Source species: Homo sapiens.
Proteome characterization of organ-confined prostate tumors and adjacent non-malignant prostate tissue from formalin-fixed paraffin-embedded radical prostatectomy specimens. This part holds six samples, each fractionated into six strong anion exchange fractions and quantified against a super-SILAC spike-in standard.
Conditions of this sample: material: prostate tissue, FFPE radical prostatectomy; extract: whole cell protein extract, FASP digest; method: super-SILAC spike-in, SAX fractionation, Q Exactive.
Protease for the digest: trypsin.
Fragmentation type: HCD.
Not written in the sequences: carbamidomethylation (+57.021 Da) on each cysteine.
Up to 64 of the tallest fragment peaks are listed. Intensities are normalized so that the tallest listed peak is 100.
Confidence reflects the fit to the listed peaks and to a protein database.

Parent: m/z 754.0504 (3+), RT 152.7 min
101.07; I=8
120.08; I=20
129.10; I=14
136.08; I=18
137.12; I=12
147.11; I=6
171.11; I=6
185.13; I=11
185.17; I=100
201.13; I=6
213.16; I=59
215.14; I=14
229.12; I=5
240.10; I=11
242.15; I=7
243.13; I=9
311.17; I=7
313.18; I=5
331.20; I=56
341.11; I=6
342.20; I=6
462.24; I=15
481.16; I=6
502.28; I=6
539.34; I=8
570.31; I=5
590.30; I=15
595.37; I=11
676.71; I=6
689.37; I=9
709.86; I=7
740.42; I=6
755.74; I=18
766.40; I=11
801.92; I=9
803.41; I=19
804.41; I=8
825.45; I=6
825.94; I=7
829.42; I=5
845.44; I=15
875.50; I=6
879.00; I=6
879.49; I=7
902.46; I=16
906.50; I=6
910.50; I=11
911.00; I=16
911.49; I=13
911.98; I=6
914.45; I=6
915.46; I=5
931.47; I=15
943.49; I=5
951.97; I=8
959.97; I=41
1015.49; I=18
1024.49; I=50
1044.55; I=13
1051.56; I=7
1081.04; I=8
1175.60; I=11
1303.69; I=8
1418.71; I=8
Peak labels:
  147.11 y1 +K
  331.20 y3 +PS
  462.24 y4 +M
  590.30 y5 +Q
  689.37 y6 +V
  803.41 y7 +N
  931.47 y8 +Q
  1044.55 y9 +L
  1175.60 y10 +M
  1303.69 y11 +K
  1418.71 y12 +D
  709.86 y12^2
  766.40 y13^2 +L
  801.92 y14^2 +A
  845.44 y15^2 +S
  902.46 y16^2 +N
  959.97 y17^2 +D
  1024.49 y18^2 +E
  1081.04 y19^2 +L
  213.16 b2 +VL
  342.20 b3 +E
  129.10 y1-H2O
  313.18 y3-H2O
  914.45 y8-NH3
  1015.49 y18-H2O^2
  185.17 a2
  185.13 internal-AL
  201.13 internal-LD-CO
  215.14 internal-LE-CO
  229.12 internal-LD
  242.15 internal-LQ
  243.13 internal-LE
  101.07 Imm-Q
Proposed peptides: {"VLEDNSALDKMLQNVQMPSK": "high, 99%"}
Mods: none; Precursor error: +2.4 ppm; Intensity explained: 69%; Order not fixed by the main ion series: P18-S19